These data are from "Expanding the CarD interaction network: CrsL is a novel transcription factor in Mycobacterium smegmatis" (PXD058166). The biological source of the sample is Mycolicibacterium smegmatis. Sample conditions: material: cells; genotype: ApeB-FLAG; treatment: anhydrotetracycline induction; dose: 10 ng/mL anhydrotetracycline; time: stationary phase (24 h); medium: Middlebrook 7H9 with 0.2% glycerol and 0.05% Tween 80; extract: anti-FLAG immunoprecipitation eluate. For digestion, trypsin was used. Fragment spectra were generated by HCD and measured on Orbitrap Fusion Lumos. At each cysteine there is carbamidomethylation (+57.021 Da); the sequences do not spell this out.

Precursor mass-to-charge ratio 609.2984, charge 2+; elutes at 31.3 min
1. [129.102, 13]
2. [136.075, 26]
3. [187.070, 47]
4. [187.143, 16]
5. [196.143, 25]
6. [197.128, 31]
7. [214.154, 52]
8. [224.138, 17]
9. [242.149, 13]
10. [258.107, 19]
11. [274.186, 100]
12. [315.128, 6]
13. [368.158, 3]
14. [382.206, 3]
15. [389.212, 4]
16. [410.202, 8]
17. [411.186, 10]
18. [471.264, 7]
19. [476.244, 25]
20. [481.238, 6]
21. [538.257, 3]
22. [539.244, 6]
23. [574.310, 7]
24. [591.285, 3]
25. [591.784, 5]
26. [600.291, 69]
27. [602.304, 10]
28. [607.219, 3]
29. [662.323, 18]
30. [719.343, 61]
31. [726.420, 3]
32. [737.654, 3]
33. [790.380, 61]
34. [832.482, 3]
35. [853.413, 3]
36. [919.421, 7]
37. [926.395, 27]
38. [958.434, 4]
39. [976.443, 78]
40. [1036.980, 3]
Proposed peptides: {"QIGEAGWSDVR": "99%"}
Error: -1.2 ppm | Bond coverage: 8 of 10 | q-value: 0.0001 | Taxon: Mycolicibacterium smegmatis | Measured neutral mass: 1216.582 Da | Residues the ladder does not order: Q1-I2, V10-R11
Peak assignments: 187.070 [internal GE] | 214.154 [a2] | 224.138 [b2-H2O] | 242.149 [b2] | 258.107 [internal GEA] | 274.186 [y2] | 315.128 [internal GEAG] | 389.212 [y3] | 410.202 [b4-H2O] | 411.186 [b4-NH3] | 476.244 [y4] | 481.238 [b5-H2O] | 538.257 [b6-H2O] | 539.244 [b6-NH3] | 600.291 [precursor-H2O 2+] | 662.323 [y5] | 719.343 [y6] | 790.380 [y7] | 919.421 [y8] | 926.395 [b9-H2O] | 958.434 [y9-H2O] | 976.443 [y9]